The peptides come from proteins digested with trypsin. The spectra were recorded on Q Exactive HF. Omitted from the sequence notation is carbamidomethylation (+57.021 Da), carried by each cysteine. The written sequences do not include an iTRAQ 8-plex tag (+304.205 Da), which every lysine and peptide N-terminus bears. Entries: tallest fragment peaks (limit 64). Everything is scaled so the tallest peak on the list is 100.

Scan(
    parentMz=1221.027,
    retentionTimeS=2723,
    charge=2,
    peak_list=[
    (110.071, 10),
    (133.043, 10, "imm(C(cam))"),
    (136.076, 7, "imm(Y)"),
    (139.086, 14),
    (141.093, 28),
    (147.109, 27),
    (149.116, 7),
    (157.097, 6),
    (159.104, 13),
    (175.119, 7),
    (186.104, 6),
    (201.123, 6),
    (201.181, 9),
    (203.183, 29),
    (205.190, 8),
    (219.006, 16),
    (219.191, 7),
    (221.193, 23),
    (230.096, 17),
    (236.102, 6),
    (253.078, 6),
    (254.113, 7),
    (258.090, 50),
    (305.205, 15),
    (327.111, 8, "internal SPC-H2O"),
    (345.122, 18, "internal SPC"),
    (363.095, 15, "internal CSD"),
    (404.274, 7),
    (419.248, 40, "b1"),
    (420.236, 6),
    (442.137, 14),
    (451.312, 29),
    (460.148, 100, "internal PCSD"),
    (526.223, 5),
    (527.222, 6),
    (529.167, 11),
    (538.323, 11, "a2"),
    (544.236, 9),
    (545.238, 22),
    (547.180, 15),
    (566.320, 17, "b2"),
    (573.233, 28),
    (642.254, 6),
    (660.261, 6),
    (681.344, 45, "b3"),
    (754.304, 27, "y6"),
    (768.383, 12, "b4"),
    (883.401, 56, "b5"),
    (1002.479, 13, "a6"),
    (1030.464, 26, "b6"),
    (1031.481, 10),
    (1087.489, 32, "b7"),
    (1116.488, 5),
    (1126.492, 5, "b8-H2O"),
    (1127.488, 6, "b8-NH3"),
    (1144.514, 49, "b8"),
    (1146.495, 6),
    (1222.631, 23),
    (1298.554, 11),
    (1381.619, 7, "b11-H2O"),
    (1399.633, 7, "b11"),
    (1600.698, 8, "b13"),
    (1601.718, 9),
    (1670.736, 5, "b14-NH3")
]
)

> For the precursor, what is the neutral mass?
It is 2440.039 Da, since (m/z − 1.00728) × 2 gives that value.

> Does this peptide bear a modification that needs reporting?
Negative.

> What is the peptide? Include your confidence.
NFDSDFGGPGTSNSPCSDIY (99%)

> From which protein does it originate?
Carboxypeptidase A2-like (C7M84_015306, A0A423U9K3), residues 282 to 301.

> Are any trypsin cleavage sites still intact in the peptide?
No, none.

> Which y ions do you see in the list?
y6.